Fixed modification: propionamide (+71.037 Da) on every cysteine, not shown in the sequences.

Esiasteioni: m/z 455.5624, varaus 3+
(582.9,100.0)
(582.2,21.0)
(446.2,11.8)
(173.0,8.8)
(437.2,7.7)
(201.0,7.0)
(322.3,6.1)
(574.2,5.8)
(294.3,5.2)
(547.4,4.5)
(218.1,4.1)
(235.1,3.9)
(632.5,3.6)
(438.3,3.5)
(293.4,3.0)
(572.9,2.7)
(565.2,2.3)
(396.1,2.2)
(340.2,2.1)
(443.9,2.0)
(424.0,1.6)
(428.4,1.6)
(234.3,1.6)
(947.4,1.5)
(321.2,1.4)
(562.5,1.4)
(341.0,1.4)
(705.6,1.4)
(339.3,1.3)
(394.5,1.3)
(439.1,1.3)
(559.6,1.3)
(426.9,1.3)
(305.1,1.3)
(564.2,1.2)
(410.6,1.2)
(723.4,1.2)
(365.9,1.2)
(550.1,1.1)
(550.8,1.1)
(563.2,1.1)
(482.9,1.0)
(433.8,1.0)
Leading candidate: TVAEKM[Oxidation]DIQDAK - very strong
Modified residues: oxidation on M6 | Elemental formula: C56H97N15O22S | Monoisotopic mass: 1363.6653 Da | Precursor error: +0.0 ppm | Share of listed intensity explained: 56% | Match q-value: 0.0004 | Taxon: Eubacterium maltosivorans | Observed mass: 1363.665 Da | Order taken from the database: K5-D7, I8-D10, A11-K12
Annotated peaks:
(582.9,100.0) "y10^2"
(582.2,21.0) "?"
(446.2,11.8) "?"
(173.0,8.8) "a2"
(437.2,7.7) "?"
(201.0,7.0) "?"
(322.3,6.1) "y8^3"
(574.2,5.8) "?"
(294.3,5.2) "?"
(547.4,4.5) "y9^2"
(218.1,4.1) "y2"
(235.1,3.9) "?"
(632.5,3.6) "y11^2"
(438.3,3.5) "?"
(293.4,3.0) "?"
(572.9,2.7) "?"
(565.2,2.3) "b10-18^2"
(396.1,2.2) "b7^2"
(340.2,2.1) "?"
(443.9,2.0) "?"
(424.0,1.6) "?"
(428.4,1.6) "?"
(234.3,1.6) "?"
(947.4,1.5) "?"
(321.2,1.4) "?"
(562.5,1.4) "?"
(341.0,1.4) "?"
(705.6,1.4) "?"
(339.3,1.3) "?"
(394.5,1.3) "?"
(439.1,1.3) "?"
(559.6,1.3) "?"
(426.9,1.3) "?"
(305.1,1.3) "?"
(564.2,1.2) "?"
(410.6,1.2) "?"
(723.4,1.2) "?"
(365.9,1.2) "?"
(550.1,1.1) "?"
(550.8,1.1) "?"
(563.2,1.1) "?"
(482.9,1.0) "?"
(433.8,1.0) "?"

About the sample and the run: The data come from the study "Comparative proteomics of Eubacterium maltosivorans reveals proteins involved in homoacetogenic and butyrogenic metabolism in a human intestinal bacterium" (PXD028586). Origin (species): Eubacterium maltosivorans. Sample details: material: cells; time: late exponential phase. The digest was prepared with trypsin. Fragmentation was carried out by CID, with LTQ Orbitrap as the instrument. Fragment masses are of low resolution, good to about 0.5 m/z.